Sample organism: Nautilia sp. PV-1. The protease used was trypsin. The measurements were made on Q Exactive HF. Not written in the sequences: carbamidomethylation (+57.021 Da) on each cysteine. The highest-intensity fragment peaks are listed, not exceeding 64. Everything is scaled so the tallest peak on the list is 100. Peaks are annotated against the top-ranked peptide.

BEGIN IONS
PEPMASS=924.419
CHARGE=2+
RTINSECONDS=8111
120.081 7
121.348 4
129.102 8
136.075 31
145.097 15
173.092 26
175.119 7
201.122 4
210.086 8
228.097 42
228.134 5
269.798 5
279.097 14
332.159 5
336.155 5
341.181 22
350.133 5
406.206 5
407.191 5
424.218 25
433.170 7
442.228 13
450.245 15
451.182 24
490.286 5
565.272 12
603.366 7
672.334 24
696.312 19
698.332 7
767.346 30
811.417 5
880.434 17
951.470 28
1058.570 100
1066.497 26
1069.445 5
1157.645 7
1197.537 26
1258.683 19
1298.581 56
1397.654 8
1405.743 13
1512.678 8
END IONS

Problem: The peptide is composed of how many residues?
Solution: Peptide length = 16 residues.

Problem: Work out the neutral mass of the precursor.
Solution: A neutral mass of 1846.823 Da follows from (m/z − 1.00728) × 2.

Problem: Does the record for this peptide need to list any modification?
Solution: None.

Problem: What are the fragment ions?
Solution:
mz,ion
175.119,y1
450.245,y3
565.272,y4
696.312,y5
767.346,y6
880.434,y7
951.470,y8
1066.497,y9
1197.537,y10
1298.581,y11
1397.654,y12
1512.678,y13
173.092,b2
336.155,b3
451.182,b4
433.170,b4-H2O
145.097,a2
201.122,int VT
279.097,int YD
350.133,int AYD
120.081,imm F
136.075,imm Y

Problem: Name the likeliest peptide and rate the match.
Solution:
#1 TAYDVTMDALAMDQFR 99%

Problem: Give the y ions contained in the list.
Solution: y1, y3, y4, y5, y6, y7, y8, y9, y10, y11, y12 and y13.

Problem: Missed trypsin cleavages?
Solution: The peptide contains none.

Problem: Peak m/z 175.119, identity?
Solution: The m/z 175.119 peak is y1, meaning the last residue (R), charge 1+.

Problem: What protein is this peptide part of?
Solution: ATP-citrate synthase (ATP-citrate (Pro-S-)-lyase) (NAMH_0714, B9L917, Nautilia profundicola), residues 90 to 105.